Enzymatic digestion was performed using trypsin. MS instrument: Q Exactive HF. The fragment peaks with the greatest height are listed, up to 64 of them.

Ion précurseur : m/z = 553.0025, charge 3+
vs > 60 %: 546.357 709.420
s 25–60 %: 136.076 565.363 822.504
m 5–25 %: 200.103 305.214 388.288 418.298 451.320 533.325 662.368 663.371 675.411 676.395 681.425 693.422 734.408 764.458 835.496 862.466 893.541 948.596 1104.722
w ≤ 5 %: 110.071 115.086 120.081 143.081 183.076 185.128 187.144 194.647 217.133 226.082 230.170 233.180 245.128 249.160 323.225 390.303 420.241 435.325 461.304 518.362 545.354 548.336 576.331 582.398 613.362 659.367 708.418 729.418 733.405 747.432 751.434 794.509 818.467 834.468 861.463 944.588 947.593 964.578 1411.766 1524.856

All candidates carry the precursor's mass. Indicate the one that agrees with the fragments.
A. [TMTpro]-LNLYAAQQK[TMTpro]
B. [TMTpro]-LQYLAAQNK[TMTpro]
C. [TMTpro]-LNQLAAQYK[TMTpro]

B fits best.

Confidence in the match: 99%
Peak labels: 451.320 y1; 565.363 y2; 693.422 y3; 764.458 y4; 835.496 y5; 418.298 b1; 546.357 b2; 709.420 b3; 822.504 b4; 893.541 b5; 964.578 b6; 548.336 y2-NH3; 675.411 y3-H2O; 676.395 y3-NH3; 747.432 y4-NH3; 818.467 y5-NH3; 390.303 a1; 518.362 a2; 681.425 a3; 794.509 a4; 115.086 int. AA-CO; 143.081 int. AA; 185.128 int. LA; 200.103 int. AQ; 136.076 imm Y; 305.214 cleaved tag